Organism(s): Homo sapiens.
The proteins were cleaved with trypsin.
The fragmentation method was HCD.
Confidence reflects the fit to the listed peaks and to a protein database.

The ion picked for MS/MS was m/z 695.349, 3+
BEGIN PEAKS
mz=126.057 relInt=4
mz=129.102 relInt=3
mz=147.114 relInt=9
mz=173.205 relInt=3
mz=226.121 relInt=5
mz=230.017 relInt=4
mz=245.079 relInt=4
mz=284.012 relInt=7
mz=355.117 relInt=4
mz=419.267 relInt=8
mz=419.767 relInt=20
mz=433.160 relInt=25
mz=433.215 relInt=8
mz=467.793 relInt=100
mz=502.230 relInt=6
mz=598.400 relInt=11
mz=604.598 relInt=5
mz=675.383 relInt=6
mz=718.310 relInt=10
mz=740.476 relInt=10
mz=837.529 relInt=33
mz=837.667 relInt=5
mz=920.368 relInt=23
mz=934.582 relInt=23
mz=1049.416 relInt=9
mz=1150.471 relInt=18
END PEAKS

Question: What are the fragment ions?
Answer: 147.11 [y1]; 598.40 [y5]; 740.48 [y7]; 837.53 [y8]; 419.27 [y8²⁺]; 934.58 [y9]; 467.79 [y9²⁺]; 502.23 [b4]; 718.31 [b6]; 920.37 [b8]; 1049.42 [b9]; 1150.47 [b10]; 129.10 [y1-H2O]; 226.12 [int PQ]; 245.08 [int DE]; 433.16 [int ESES]

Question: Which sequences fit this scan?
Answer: RESESESDETPPAAPQLIK
Assignment confidence: firm, 99%

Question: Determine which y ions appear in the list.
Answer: y1, y5, y7, y8 and y9.

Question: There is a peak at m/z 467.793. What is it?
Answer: The ion at m/z 467.793 is y9²⁺, corresponding to the last 9 residues (PPAAPQLIK), charge 2+.

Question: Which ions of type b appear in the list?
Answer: b4, b6, b8, b9 and b10.